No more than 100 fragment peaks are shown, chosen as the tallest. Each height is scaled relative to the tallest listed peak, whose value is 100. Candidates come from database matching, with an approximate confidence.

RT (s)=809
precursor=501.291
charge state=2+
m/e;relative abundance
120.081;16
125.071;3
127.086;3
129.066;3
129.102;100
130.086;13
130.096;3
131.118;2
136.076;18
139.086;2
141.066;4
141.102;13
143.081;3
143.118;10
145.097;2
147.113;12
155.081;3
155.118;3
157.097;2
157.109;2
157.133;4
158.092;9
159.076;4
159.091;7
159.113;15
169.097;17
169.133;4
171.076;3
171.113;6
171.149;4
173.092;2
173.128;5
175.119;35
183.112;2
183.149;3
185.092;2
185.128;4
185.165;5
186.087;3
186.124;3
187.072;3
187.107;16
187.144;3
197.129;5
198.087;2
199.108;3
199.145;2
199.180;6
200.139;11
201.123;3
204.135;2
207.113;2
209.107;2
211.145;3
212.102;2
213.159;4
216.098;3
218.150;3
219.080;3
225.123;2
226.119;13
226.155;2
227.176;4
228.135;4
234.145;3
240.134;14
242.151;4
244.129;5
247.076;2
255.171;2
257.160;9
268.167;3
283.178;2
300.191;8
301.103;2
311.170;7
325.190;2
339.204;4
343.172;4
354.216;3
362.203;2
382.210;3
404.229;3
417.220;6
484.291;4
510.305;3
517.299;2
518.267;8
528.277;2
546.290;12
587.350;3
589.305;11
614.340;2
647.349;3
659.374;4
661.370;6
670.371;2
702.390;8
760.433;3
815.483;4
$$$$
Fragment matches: 175.119 [y1]; 417.220 [y5]; 518.267 [y6]; 589.305 [y7]; 702.390 [y8]; 187.107 [b2]; 300.191 [b3]; 157.109 [y1-H2O]; 158.092 [y1-NH3]; 343.172 [y4-NH3]; 169.097 [b2-H2O]; 159.113 [a2]; 186.087 [GGA internal]; 198.087 [TGG-H2O internal]; 216.098 [TGG internal]
ID: SVIIATGGAGR (confidence 99%)
Chemical formula: C42H76N14O14
Share of listed intensity explained: 24%
Backbone bonds with an ion: 6 of 10
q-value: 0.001
Precursor neutral mass: 1000.567 Da

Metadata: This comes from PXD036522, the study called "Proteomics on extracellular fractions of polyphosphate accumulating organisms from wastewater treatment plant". Proteins were cut into peptides with trypsin. Measured on Q Exactive (HCD).